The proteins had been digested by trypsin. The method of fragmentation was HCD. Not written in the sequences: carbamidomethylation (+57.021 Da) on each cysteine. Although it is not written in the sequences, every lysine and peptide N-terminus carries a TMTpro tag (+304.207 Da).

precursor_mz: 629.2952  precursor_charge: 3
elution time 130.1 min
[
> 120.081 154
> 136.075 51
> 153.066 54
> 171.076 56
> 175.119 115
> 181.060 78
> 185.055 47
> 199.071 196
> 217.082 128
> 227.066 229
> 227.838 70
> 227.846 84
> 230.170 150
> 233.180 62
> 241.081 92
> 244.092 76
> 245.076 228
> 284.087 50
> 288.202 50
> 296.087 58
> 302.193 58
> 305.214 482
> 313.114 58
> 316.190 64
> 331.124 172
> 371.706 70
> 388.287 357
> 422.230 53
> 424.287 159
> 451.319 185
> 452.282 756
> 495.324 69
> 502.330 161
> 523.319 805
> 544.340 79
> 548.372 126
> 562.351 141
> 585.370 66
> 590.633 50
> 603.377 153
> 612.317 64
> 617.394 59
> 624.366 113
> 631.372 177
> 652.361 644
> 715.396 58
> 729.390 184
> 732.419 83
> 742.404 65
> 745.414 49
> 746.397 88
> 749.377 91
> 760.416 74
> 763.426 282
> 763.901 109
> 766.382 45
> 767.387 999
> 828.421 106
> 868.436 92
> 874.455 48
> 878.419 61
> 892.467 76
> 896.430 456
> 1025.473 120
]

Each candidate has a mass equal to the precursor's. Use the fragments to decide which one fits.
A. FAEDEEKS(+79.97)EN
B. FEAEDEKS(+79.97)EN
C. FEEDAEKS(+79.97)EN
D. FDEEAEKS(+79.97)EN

Option A, FAEDEEKS(+79.97)EN. Match counts for b and y ions: 7 for A, 5 for B, 4 for C and 4 for D.

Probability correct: 0.99
Peak annotations:
* 120.081 = immonium F
* 244.092 = y2-H2O+
* 245.076 = y2-NH3+
* 305.214 = cleaved tag
* 331.124 = y3-H3PO4+
* 424.287 = a1+
* 452.282 = b1+
* 495.324 = a2+
* 523.319 = b2+
* 544.340 = internal EK-H2O
* 562.351 = internal EK
* 624.366 = a3+
* 652.361 = b3+
* 729.390 = b7++
* 749.377 = b4-H2O+
* 763.426 = y4-H3PO4+
* 763.901 = b8-H3PO4++
* 767.387 = b4+
* 828.421 = b9-H3PO4++
* 868.436 = a5+
* 878.419 = b5-H2O+
* 892.467 = y5-H3PO4+
* 896.430 = b5+
* 1025.473 = b6+